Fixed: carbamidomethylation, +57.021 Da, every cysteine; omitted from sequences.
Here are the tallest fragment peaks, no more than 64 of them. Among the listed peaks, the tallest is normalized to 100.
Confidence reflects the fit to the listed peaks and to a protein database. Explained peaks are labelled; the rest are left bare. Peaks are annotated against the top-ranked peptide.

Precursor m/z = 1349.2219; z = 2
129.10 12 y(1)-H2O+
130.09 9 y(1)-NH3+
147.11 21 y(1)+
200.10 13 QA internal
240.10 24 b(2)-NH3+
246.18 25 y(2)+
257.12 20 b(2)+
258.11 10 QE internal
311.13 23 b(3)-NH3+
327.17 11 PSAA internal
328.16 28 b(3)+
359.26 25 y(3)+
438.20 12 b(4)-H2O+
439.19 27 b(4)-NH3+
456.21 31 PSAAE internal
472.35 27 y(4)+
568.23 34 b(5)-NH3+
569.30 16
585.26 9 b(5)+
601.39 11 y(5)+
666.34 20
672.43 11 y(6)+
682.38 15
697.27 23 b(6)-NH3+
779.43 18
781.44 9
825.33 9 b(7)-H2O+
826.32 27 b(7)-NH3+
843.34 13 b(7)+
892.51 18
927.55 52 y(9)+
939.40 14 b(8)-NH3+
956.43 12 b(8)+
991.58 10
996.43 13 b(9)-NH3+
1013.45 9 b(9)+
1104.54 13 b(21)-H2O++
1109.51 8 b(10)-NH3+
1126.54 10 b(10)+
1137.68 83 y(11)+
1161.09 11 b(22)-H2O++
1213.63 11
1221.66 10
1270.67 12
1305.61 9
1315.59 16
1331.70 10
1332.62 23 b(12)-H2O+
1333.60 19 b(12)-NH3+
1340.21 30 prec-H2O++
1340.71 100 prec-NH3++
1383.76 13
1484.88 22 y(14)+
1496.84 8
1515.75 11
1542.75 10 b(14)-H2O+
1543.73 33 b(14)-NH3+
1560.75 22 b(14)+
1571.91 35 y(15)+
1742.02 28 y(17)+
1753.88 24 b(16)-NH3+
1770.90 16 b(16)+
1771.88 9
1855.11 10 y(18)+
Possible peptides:
* QQAQEEELGISHPIPLPSAAELLVK (prob. 99%)
Calculated monoisotopic mass: 2696.4385 Da
Intensity explained: 83%
Backbone bonds with an ion: 16 of 24
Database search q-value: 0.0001
Neutral mass: 2696.429 Da
Stretches of unproven order: Q4-E5, H12-I14, P15-L16, P17-A19

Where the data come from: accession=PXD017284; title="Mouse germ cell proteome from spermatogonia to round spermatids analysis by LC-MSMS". organism=Mus musculus. Sample details: material: male germ cells; fraction: fraction 2. Protease for the digest: trypsin. The spectra come from Q Exactive HF, and fragmentation was by HCD.